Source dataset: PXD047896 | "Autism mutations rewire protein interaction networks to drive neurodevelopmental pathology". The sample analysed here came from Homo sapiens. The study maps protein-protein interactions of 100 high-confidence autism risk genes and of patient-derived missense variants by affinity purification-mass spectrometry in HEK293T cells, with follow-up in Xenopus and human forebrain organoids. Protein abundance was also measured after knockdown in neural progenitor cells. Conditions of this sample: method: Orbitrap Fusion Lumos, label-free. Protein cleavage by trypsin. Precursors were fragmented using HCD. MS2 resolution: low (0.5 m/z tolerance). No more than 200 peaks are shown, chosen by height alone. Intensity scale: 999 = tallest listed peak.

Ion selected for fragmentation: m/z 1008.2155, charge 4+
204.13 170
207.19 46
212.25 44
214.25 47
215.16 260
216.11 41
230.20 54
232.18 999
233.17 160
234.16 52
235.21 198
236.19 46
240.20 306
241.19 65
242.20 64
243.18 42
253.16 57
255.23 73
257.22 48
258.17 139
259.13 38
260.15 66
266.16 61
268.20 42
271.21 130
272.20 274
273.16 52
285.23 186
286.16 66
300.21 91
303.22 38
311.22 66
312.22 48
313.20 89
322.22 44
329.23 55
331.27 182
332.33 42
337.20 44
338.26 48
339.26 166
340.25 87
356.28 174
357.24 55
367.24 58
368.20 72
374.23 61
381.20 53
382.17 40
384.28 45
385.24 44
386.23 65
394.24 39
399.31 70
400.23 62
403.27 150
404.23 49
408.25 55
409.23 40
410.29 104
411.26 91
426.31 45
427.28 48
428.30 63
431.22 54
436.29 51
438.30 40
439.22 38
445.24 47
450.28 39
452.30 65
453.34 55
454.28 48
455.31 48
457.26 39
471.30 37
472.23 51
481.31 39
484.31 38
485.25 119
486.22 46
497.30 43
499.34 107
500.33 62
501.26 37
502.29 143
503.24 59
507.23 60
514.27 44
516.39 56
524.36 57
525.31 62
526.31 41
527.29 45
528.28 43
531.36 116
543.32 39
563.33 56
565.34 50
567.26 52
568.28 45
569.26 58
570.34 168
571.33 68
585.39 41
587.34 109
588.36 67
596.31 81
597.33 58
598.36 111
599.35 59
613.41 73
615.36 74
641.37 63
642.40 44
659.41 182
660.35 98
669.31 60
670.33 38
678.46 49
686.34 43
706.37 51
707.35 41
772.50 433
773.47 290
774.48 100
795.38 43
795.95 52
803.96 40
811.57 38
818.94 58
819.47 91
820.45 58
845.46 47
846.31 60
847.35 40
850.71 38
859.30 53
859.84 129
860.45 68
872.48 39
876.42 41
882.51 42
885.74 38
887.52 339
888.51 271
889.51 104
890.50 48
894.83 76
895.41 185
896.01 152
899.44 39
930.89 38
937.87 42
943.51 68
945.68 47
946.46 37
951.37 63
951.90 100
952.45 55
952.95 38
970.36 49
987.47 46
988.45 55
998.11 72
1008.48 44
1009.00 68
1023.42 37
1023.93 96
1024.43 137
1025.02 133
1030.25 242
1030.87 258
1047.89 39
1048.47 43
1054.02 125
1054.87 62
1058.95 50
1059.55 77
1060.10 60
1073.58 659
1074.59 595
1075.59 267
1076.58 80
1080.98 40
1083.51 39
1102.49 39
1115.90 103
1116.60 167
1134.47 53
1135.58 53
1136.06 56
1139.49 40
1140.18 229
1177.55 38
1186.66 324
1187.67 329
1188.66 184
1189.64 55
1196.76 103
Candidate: AC[Carbamidomethyl]VNGIAWAPHSSC[Carbamidomethyl]HIC[Carbamidomethyl]TAADDHQALIWDIQQMPR, 0.99
Chemical formula: C172H261N53O52S4
Theoretical neutral mass: 4028.8291 Da
Explained intensity: 27%
Bonds covered: 16 of 34
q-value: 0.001
Protein: DDB1- and CUL4-associated factor 7 (DCAF7, P61962)
Measured neutral mass: 4028.833 Da
Order not shown by the fragments: A1-C2, P10-L26, P34-R35
Peak labels:
  204.13 a2
  232.18 b2
  272.20 y2
  313.20 b3-H2O
  331.27 b3
  403.27 y3
  404.23 y3 iso1
  445.24 b4
  485.25 b5-NH3
  486.22 b5-NH3 iso1
  502.29 b5
  503.24 b5 iso1
  531.36 y4
  587.34 a6
  598.36 b6-NH3
  615.36 b6
  659.41 y5
  660.35 y5 iso1
  772.50 y6
  872.48 b8
  887.52 y7
  943.51 b9
  1073.58 y8
  1115.90 y28+++
  1186.66 y9